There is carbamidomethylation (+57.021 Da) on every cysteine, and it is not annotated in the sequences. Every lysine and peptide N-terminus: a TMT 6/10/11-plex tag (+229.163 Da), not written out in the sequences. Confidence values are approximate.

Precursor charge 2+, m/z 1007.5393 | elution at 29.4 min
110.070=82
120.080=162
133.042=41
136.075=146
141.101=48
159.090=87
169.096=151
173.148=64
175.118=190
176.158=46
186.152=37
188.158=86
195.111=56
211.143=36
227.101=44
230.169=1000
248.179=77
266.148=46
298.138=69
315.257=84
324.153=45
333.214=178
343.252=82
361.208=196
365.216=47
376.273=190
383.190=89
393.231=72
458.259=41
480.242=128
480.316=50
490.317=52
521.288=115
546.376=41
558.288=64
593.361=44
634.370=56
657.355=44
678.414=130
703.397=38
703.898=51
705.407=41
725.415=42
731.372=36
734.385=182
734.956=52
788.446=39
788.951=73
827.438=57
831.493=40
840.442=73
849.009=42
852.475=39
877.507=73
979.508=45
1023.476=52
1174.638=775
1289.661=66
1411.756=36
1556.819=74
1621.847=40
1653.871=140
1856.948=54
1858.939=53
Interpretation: MPPAVDPAELFVLTER
Assignment confidence: probable, 90%
PTMs: only the fixed ones
Calculated mass: 2013.0808 Da
Explained intensity: 55%
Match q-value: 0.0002
Peak assignments: 120.08 Imm-F, 175.12 y1, 230.17 cleaved tag, 266.15 int(PPA), 298.14 int(PAE), 333.21 a1, 361.21 b1, 365.22 int(PPAV), 383.19 int(PAVD), 458.26 b2, 480.24 int(PPAVD), 558.29 int(PAELF), 657.36 int(PAELFV), 725.42 b5, 827.44 y15^2, 840.44 b6, 877.51 y7, 1174.64 y10, 1289.66 y11, 1556.82 y14, 1653.87 y15

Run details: For digestion, trypsin was used. Ion dissociation was performed by HCD.